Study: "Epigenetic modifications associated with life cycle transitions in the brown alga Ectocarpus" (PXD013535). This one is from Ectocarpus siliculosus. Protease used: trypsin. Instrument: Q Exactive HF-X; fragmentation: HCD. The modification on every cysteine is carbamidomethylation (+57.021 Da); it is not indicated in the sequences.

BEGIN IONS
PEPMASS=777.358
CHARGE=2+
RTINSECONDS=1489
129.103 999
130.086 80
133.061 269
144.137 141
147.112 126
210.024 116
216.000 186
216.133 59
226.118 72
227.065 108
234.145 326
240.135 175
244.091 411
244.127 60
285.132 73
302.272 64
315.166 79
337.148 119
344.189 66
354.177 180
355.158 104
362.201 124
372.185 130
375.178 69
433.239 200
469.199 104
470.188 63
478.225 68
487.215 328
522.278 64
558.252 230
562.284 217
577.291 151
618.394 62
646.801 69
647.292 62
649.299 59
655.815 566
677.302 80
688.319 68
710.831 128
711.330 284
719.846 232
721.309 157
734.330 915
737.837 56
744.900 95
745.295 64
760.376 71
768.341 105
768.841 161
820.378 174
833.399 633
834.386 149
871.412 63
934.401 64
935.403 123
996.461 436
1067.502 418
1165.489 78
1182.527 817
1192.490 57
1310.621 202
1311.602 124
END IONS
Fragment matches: 147.112 is y1; 234.145 is y2; 362.201 is y3; 433.239 is y4; 562.284 is y5; 677.302 is y6; 734.330 is y7; 833.399 is y8; 996.461 is y9; 1067.502 is y10; 1182.527 is y11; 1310.621 is y12; 655.815 is y12(2+); 719.846 is y13(2+); 244.091 is b2; 372.185 is b3; 487.215 is b4; 558.252 is b5; 721.309 is b6; 820.378 is b7; 1192.490 is b11; 129.103 is y1-H2O; 130.086 is y1-NH3; 216.133 is y2-H2O; 1165.489 is y11-NH3; 646.801 is y12-H2O(2+); 647.292 is y12-NH3(2+); 710.831 is y13-H2O(2+); 711.330 is y13-NH3(2+); 227.065 is b2-NH3; 354.177 is b3-H2O; 355.158 is b3-NH3; 469.199 is b4-H2O; 470.188 is b4-NH3; 344.189 is a3; 768.341 is precursor-H2O(2+); 768.841 is precursor-NH3(2+); 244.127 is KD internal; 315.166 is KDA internal; 478.225 is KDAY internal
First choice: DQKDAYVGDEAQSK - high, 99%
Modified residues: none
Theoretical neutral mass: 1552.7005 Da
Explained intensity: 79%
Backbone bonds with an ion: 13 of 13
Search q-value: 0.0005
From protein: Actin (ACT1, D7FQK6)
Location: 49-62
Precursor neutral mass: 1552.701 Da
Stretches of unproven order: none